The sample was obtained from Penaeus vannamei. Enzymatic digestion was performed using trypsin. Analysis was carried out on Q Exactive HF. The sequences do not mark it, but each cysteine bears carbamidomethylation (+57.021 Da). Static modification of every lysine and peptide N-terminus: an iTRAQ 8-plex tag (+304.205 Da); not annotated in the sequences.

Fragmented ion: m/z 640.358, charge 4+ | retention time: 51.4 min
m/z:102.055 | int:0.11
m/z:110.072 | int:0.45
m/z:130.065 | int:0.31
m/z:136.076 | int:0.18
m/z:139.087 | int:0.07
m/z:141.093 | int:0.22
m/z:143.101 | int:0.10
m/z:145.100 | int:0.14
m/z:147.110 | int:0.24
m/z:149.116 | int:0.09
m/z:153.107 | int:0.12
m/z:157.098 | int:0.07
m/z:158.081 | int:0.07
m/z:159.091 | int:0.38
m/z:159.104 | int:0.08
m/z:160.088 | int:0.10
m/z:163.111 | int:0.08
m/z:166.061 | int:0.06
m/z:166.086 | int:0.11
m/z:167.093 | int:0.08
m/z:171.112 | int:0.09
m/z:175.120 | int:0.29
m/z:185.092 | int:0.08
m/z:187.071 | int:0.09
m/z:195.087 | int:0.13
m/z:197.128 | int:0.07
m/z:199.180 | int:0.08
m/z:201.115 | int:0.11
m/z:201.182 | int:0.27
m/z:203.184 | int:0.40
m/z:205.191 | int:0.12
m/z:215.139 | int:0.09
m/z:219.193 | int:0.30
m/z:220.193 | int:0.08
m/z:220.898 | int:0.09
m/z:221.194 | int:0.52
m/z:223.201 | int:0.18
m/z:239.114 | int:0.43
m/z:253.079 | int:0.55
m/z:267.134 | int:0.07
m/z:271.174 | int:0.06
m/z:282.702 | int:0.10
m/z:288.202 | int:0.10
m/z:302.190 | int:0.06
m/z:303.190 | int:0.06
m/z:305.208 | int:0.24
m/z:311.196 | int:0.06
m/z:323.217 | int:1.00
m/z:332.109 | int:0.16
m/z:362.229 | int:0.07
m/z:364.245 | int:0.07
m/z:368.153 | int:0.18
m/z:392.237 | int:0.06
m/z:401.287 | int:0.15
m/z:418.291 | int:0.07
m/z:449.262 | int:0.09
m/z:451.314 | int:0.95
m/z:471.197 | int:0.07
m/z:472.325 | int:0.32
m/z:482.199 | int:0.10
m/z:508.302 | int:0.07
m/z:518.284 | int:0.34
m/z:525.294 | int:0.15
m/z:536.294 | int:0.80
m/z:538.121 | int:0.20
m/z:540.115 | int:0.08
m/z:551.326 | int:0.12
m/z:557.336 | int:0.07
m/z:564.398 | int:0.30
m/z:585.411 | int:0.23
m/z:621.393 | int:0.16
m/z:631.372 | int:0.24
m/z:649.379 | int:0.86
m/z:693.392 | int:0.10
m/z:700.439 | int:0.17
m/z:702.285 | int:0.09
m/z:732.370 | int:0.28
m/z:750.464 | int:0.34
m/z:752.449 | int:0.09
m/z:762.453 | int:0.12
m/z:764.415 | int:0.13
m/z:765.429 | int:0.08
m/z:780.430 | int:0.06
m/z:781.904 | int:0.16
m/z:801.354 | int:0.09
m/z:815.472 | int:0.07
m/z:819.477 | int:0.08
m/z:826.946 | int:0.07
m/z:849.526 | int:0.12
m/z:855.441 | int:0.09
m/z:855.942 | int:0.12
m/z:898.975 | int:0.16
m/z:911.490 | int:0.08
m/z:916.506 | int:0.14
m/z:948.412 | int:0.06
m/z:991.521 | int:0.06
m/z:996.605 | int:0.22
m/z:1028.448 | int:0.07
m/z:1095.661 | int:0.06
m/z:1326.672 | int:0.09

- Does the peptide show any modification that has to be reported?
  None to report.

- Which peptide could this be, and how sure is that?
  SGSILGSSGFEHVFVGELK (99%)

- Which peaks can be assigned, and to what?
  451.314 (y1); 564.398 (y2); 282.702 (y2^2); 750.464 (y4); 849.526 (y5); 996.605 (y6); 1095.661 (y7); 826.946 (y12^2); 898.975 (y14^2); 392.237 (b1); 449.262 (b2); 536.294 (b3); 649.379 (b4); 762.453 (b5); 819.477 (b6); 1326.672 (b11); 732.370 (b12^2); 781.904 (b13^2); 855.441 (b14^2); 518.284 (b3-H2O); 631.372 (b4-H2O); 364.245 (a1); 508.302 (a3); 471.197 (int(GFEH)); 102.055 (imm(E)); 110.072 (imm(H)); 305.208 (whole tag); 855.942 (b14^2+i)

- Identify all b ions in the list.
  b1, b2, b3, b4, b5, b6, b11, b12, b13 and b14.

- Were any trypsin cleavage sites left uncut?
  Count: 0.

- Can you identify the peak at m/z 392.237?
  Ion: b1. m/z: 392.237. Corresponds to the first residue (S), charge 1+.

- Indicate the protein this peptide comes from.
  Endoribonuclease-like protein (C7M84_014468, A0A423STG6), residues 226 to 244 (shared; other genes: 1).